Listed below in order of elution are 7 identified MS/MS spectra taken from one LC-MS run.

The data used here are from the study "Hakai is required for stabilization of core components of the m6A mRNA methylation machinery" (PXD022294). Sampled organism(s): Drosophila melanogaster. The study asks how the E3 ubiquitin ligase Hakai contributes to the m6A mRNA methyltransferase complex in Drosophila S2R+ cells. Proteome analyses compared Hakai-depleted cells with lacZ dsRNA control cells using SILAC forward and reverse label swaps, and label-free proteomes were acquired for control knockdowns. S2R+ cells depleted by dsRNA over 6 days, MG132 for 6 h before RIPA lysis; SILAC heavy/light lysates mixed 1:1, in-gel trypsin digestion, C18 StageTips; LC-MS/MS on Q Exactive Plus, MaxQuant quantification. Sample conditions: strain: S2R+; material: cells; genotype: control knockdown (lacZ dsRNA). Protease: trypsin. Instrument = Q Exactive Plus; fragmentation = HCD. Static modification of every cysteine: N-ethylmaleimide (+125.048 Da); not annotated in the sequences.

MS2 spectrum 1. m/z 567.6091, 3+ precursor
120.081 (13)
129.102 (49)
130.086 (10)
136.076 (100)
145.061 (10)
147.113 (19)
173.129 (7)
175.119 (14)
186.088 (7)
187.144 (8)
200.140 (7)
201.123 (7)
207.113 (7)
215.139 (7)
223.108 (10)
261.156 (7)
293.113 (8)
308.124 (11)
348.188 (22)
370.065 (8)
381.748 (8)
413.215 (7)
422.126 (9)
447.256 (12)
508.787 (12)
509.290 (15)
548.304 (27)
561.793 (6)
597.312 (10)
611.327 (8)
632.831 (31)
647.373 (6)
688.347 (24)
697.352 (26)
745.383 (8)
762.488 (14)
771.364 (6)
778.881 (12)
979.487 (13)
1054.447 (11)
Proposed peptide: SGYEAAKW[Dioxidation]EVTVSNK (highly likely)
Assignments:
m/z 136.076: imm Y
m/z 129.102: y1-H2O
m/z 632.831: y11 2+
m/z 548.304: y5
m/z 697.352: y12 2+
m/z 688.347: y12-H2O 2+
m/z 348.188: y3
m/z 147.113: y1
m/z 778.881: y13 2+
m/z 447.256: y4
m/z 308.124: b3
m/z 1054.447: b9
m/z 597.312: y10 2+
m/z 130.086: y1-NH3
m/z 145.061: b2
m/z 293.113: internal-YE
m/z 173.129: internal-VT-CO
m/z 201.123: internal-VT
m/z 200.140: internal-AK
m/z 261.156: y2
m/z 647.373: y6
m/z 561.793: y9 2+

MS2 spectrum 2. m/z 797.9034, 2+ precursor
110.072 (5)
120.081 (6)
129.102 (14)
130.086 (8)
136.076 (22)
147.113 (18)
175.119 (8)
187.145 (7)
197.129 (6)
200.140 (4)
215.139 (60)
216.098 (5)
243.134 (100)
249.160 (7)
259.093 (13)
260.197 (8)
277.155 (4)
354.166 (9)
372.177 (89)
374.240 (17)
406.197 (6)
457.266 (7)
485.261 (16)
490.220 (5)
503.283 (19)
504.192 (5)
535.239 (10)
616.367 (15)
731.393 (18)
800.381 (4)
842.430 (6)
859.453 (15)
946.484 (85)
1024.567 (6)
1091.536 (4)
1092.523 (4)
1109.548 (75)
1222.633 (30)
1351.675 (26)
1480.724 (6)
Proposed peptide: IEELYSQDIENIK as its M+1 isotope (almost certain)
Assignments:
m/z 243.134: b2
m/z 372.177: b3
m/z 946.484: y8
m/z 1109.548: y9
m/z 215.139: a2
m/z 1222.633: y10
m/z 1351.675: y11
m/z 136.076: imm Y
m/z 503.283: y4
m/z 147.113: y1
m/z 731.393: y6
m/z 374.240: y3
m/z 485.261: b4
m/z 616.367: y5
m/z 859.453: y7
m/z 129.102: y1-H2O
m/z 259.093: internal-EE
m/z 535.239: internal-EELY
m/z 354.166: b3-H2O
m/z 260.197: y2
m/z 130.086: y1-NH3
m/z 457.266: a4
m/z 249.160: internal-LY-CO
m/z 842.430: y7-NH3
m/z 1480.724: y12
m/z 406.197: internal-ELY
m/z 216.098: internal-SQ
m/z 1091.536: b9
m/z 1092.523: y9-NH3
m/z 277.155: internal-LY

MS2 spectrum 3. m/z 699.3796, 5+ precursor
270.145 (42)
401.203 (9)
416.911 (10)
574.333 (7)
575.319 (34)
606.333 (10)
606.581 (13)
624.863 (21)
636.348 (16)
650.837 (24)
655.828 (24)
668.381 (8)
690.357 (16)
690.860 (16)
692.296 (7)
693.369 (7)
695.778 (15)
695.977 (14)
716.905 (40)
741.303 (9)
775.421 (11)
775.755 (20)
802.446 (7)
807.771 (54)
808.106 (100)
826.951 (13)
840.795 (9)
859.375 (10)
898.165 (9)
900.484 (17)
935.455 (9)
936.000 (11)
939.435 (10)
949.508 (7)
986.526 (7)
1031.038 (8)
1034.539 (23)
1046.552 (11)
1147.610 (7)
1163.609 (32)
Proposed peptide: HSPITHQSVILVAHTAFGYPSPNAGPTGIRPLR as its M+1 isotope (highly likely)
Assignments:
m/z 716.905: y14 2+
m/z 624.863: y12 2+
m/z 900.484: y17 2+
m/z 695.778: parent-NH3 5+
m/z 695.977: parent-NH3 5+ M+1
m/z 826.951: y16 2+
m/z 936.000: y18 2+
m/z 416.911: y12 3+
m/z 401.203: b7 2+
m/z 668.381: y13 2+
m/z 802.446: b15-H2O 2+
m/z 986.526: y19 2+

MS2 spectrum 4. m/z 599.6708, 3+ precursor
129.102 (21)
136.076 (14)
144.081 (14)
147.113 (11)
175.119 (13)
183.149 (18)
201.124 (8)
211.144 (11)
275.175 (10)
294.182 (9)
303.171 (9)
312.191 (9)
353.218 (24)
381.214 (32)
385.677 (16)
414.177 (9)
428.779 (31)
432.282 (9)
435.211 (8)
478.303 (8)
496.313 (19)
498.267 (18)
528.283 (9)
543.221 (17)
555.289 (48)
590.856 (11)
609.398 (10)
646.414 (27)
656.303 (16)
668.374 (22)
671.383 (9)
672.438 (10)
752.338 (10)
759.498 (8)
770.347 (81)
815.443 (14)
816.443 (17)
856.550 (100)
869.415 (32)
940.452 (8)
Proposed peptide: EHFEINVAPITIAITK as its M+1 isotope (almost certain)
Assignments:
m/z 856.550: y8
m/z 770.347: b6
m/z 869.415: b7
m/z 428.779: y8 2+
m/z 646.414: y6
m/z 129.102: y1-H2O
m/z 496.313: internal-PITIA
m/z 183.149: internal-PI-CO
m/z 816.443: b15-H2O 2+
m/z 543.221: b4
m/z 385.677: b6 2+
m/z 656.303: b5
m/z 147.113: y1
m/z 211.144: internal-PI
m/z 609.398: internal-PITIAI
m/z 752.338: b6-H2O
m/z 432.282: y4
m/z 414.177: b3
m/z 294.182: internal-PIT-H2O
m/z 312.191: internal-PIT
m/z 940.452: b8
m/z 435.211: b7 2+
m/z 759.498: y7

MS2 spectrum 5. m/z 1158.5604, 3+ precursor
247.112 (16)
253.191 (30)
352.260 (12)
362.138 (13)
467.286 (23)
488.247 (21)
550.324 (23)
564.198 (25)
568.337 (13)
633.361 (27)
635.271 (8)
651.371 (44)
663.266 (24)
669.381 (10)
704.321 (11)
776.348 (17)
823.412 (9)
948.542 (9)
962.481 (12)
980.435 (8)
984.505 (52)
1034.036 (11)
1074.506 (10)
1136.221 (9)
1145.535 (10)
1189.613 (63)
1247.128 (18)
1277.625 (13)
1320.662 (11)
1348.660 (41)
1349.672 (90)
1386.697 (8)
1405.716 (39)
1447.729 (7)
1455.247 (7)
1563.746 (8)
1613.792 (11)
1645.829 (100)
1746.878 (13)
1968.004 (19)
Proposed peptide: M[Oxidation]VDSDVLGFDPDVVPLNKEQLAEQLSEPTDR as its M+1 isotope (almost certain)
Assignments:
m/z 1189.613: y21 2+
m/z 984.505: y17 2+
m/z 1405.716: y25 2+
m/z 564.198: b5
m/z 663.266: b6
m/z 488.247: y4
m/z 1968.004: y17
m/z 1247.128: y22 2+
m/z 776.348: b7
m/z 247.112: b2
m/z 362.138: b3
m/z 1320.662: y23 2+
m/z 1613.792: y29 2+
m/z 704.321: y6
m/z 1034.036: y18 2+
m/z 1074.506: y9
m/z 1145.535: y10
m/z 1386.697: y12
m/z 635.271: a6
m/z 980.435: b9
m/z 1455.247: y26 2+

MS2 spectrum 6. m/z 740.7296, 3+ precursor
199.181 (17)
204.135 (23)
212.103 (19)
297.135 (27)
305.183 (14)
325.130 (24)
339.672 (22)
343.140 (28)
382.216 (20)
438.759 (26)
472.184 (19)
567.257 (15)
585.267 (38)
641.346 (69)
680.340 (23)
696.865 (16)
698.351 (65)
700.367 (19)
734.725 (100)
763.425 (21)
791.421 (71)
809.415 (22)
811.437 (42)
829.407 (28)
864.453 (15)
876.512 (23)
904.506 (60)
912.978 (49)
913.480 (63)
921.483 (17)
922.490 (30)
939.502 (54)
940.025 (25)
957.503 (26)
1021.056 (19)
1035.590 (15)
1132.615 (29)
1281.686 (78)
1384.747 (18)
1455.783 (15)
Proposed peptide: [Acetyl]-HYELLLQPNLKEFTFTGK (highly likely)
Assignments:
m/z 734.725: parent-H2O 3+
m/z 1281.686: y11
m/z 641.346: y11 2+
m/z 698.351: b5
m/z 939.502: b7
m/z 811.437: b6
m/z 585.267: b4
m/z 829.407: y7
m/z 343.140: b2
m/z 957.503: y8
m/z 325.130: b2-H2O
m/z 680.340: b5-H2O
m/z 204.135: y2
m/z 472.184: b3
m/z 1021.056: y17 2+
m/z 700.367: y6
m/z 212.103: internal-PN
m/z 921.483: b7-H2O
m/z 696.865: y12-NH3 2+
m/z 567.257: b4-H2O
m/z 305.183: y3

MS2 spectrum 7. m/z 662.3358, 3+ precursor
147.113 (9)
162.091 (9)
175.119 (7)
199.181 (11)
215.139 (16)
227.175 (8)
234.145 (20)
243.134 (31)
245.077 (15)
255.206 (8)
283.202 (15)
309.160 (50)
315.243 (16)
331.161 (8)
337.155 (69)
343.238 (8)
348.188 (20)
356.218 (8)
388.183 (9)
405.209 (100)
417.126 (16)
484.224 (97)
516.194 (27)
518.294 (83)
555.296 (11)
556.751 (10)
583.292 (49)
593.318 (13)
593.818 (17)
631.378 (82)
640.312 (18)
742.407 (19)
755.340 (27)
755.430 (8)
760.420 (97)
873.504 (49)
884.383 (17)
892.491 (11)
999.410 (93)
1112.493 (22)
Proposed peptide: [Delta:H(2)C(2)]-FYFVGDEDLLEIIGNSK (highly likely)
Assignments:
m/z 405.209: y4
m/z 484.224: b3
m/z 760.420: y7
m/z 999.410: b8
m/z 518.294: y5
m/z 631.378: y6
m/z 337.155: b2
m/z 309.160: a2
m/z 583.292: b4
m/z 873.504: y8
m/z 243.134: internal-LE
m/z 755.340: b6
m/z 1112.493: b9
m/z 348.188: y3
m/z 234.145: y2
m/z 742.407: y7-H2O
m/z 640.312: b5
m/z 884.383: b7
m/z 215.139: internal-LE-CO
m/z 417.126: internal-GDED
m/z 245.077: internal-DE
m/z 555.296: a4
m/z 199.181: internal-LL-CO
m/z 388.183: y4-NH3
m/z 147.113: y1
m/z 356.218: internal-LLE
m/z 227.175: internal-LL
m/z 331.161: y3-NH3